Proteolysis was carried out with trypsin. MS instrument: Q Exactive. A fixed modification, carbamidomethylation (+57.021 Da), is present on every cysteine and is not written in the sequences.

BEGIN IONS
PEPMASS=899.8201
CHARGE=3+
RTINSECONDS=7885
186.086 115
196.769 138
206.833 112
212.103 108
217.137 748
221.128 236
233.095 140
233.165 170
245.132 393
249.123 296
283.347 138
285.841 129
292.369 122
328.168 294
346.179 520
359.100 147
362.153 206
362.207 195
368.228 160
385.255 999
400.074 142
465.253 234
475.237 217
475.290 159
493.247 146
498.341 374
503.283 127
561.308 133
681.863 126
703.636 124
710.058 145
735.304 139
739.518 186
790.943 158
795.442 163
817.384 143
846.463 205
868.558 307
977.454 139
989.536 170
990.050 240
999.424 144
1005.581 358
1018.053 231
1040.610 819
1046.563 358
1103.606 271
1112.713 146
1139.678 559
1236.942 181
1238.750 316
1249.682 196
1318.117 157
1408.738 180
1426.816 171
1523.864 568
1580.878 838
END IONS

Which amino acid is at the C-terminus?
That is arginine (R).

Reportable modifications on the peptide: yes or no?
Negative.

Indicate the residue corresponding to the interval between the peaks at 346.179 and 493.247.
Peak-to-peak difference 147.068; matches phenylalanine (F), residue mass 147.068.

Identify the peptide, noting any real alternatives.
#1 IMTFIGGPATQGPGMVVGDELKIPIR, 0.99

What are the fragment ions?
  186.086 QG internal
  212.103 GGP internal
  217.137 a2
  221.128 TF-CO internal
  233.095 MT internal
  245.132 b2
  249.123 TF internal
  328.168 b3-H2O
  346.179 b3
  362.207 TFI internal
  368.228 y3-NH3
  385.255 y3
  465.253 a4
  475.237 b4-H2O
  493.247 b4
  498.341 y4
  739.518 y6
  790.943 y15^2
  846.463 y16-NH3^2
  868.558 y7
  989.536 y19^2
  1018.053 y20^2
  1040.610 y9
  1046.563 y21^2
  1139.678 y10
  1238.750 y11
  1426.816 y13
  1523.864 y14
  1580.878 y15

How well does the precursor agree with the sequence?
Calculated m/z 899.8204 implies an error of -0.3 ppm.

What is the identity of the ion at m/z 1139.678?
The ion y10 accounts for m/z 1139.678: the last 10 residues (VGDELKIPIR), charge 1+.